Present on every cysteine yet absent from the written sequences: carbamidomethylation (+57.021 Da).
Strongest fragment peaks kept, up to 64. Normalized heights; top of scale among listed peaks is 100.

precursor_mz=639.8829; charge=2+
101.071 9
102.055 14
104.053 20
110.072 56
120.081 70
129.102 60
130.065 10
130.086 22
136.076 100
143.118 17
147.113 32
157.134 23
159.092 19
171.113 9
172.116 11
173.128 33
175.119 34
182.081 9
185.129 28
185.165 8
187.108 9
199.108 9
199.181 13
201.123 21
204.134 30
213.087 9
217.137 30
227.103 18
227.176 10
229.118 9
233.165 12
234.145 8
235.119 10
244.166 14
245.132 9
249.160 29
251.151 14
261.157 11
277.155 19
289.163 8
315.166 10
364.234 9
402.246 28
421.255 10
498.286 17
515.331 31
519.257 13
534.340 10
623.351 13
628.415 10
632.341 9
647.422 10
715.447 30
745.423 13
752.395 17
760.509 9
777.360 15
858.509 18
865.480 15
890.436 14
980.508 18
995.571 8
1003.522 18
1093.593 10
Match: GLLHLLLWEGK (very strong)
Elemental formula: C62H99N15O14
Calculated mass: 1277.7496 Da
Mass error: +1.3 ppm
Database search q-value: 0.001
Observed mass: 1277.751 Da
Termini: one end was not made by the enzyme
Stretches of unproven order: G1-L2, W8-E9
What each peak is:
147.113	y1 +K
204.134	y2 +G
519.257	y4 +WE
632.341	y5 +L
745.423	y6 +L
858.509	y7 +L
995.571	y8 +H
498.286	y8++
171.113	b2 +GL
421.255	b4 +LH
534.340	b5 +L
647.422	b6 +L
760.509	b7 +L
129.102	y1-H2O
130.086	y1-NH3
187.108	y2-NH3
315.166	y3-H2O
143.118	a2
364.234	int(LLH)
102.055	E immonium
110.072	H immonium
159.092	W immonium

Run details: Digest: trypsin. Analysis was carried out on Q Exactive HF-X.